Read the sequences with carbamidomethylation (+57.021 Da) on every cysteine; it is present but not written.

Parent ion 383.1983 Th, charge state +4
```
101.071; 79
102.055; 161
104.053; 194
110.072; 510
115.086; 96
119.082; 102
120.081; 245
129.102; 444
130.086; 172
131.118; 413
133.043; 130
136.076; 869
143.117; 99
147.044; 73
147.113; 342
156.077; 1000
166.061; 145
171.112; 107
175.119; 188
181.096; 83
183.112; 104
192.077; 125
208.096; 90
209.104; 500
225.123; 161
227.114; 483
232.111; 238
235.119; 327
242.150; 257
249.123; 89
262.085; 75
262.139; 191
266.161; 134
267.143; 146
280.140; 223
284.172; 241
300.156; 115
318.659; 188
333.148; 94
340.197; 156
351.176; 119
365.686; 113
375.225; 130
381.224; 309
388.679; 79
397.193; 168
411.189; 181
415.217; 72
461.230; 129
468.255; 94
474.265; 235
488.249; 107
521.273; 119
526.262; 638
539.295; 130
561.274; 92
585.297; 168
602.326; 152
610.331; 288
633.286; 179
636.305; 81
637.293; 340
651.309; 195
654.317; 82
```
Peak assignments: 101.07 (Q immonium), 110.07 (H immonium), 129.10 (y1-18), 130.09 (y1-17), 133.04 (C(cam) immonium), 147.11 (y1), 209.10 (b2), 242.15 (internal VAA), 266.16 (y2-18), 267.14 (y2-17), 280.14 (b3), 284.17 (y2), 351.18 (b4), 381.22 (y3), 411.19 (b8^2+), 461.23 (b5-18), 468.26 (y4), 539.30 (y5), 561.27 (b6-17), 610.33 (y6)
Top candidate: AHAAQVT(-18.01)CVAASPHK, 85%; else something unlisted, 15%
Modified residues: dehydration on T7
Calculated mass: 1528.7569 Da
Precursor error: +4.7 ppm
Protein match: Methylosome protein WDR77 (WDR77, Q9BQA1)
Species: Homo sapiens
Measured neutral mass: 1528.764 Da

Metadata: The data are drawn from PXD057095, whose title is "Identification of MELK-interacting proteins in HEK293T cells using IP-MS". This one is from Homo sapiens. Sample conditions: strain: HEK293T; material: cell lysate; extract: anti-FLAG immunoprecipitate, 3×FLAG peptide eluate; time: 48 h after transfection. Enzyme: trypsin. How were the spectra acquired? On Q Exactive HF, using HCD.